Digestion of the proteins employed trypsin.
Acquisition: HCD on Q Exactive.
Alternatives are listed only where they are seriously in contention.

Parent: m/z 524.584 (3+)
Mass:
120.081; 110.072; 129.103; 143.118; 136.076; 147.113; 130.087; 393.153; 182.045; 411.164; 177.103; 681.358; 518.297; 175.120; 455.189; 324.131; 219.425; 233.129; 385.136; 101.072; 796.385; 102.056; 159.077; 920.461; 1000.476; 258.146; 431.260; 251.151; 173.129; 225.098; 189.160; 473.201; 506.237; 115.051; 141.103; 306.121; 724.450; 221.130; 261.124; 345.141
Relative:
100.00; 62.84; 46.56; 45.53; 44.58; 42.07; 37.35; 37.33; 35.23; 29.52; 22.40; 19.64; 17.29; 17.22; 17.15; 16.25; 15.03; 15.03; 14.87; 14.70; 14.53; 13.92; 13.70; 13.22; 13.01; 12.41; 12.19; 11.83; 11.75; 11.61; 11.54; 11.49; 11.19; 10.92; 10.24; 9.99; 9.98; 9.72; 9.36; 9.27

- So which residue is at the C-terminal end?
  Residue: lysine (K).

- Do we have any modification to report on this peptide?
  Yes, modified as follows: a diglycine remnant of ubiquitin on K11.

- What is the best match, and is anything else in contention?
  QDSAAVGFDYK[GG]EK 99%

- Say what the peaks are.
  147.113 = y1, 518.297 = y3, 681.358 = y4, 796.385 = y5, 1000.476 = y7, 473.201 = b5, 129.103 = y1-H2O, 130.087 = y1-NH3, 258.146 = y2-H2O, 385.136 = b4-NH3, 455.189 = b5-H2O, 101.072 = a1, 159.077 = internal SA, 345.141 = internal DSAA, 102.056 = imm. E, 120.081 = imm. F, 136.076 = imm. Y

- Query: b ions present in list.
  b5.

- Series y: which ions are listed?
  y1, y3, y4, y5 and y7.